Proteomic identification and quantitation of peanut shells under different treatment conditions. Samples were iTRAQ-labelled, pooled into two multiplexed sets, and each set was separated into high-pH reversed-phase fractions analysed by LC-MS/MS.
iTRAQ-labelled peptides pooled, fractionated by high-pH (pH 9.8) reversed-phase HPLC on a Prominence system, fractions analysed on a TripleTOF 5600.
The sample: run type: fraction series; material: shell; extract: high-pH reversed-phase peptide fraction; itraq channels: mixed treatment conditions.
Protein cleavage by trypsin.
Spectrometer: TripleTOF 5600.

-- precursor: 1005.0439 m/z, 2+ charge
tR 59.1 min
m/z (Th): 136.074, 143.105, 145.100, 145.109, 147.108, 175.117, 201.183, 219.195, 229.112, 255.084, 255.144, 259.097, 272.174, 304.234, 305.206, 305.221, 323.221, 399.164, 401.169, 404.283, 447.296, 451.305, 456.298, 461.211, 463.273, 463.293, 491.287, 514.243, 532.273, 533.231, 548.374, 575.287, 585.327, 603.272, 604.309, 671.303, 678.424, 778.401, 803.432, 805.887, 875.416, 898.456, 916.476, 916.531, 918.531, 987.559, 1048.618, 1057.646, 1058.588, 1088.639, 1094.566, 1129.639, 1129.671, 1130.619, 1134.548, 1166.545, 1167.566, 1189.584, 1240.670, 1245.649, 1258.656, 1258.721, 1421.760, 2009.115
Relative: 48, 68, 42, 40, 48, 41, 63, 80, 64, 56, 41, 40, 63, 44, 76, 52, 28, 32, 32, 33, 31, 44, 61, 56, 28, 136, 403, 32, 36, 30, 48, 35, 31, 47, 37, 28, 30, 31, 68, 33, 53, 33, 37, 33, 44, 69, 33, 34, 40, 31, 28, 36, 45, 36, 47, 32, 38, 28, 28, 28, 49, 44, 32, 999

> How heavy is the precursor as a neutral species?
Mass (neutral) 2008.073 Da, computed as (m/z − 1.00728) × 2.

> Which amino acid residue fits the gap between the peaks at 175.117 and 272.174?
The gap amounts to 97.057; the matching residue is proline (P) at residue mass 97.053.

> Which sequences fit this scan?
(itraq8)-WPYEAAAIAFEAIPR
P(correct): 99%

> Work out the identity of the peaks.
- y1 +R, 175.117
- y2 +P, 272.174
- y4 +AI, 456.298
- y5 +E, 585.327
- y7 +AF, 803.432
- y8 +I, 916.531
- y9 +A, 987.559
- y10 +A, 1058.588
- y11 +A, 1129.639
- y12 +E, 1258.656
- y13 +Y, 1421.760
- b1 +(itraq8)-W, 491.287
- y2-NH3, 255.144
- y12-H2O, 1240.670
- a1, 463.293
- PYEAAA internal, 603.272
- imm. Y, 136.074

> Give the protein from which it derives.
T-complex protein 1 subunit gamma (Ahy_B05g074222, A0A444YY87), residues 435 to 449; it is shared, with other genes numbering 3.

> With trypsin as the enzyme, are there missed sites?
Missed cleavages: none.

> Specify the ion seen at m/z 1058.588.
m/z 1058.588 represents y10, namely the last 10 residues (AAIAFEAIPR), charge 1+.

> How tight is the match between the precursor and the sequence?
From the calculated m/z, 1005.0435, an error of +0.4 ppm follows.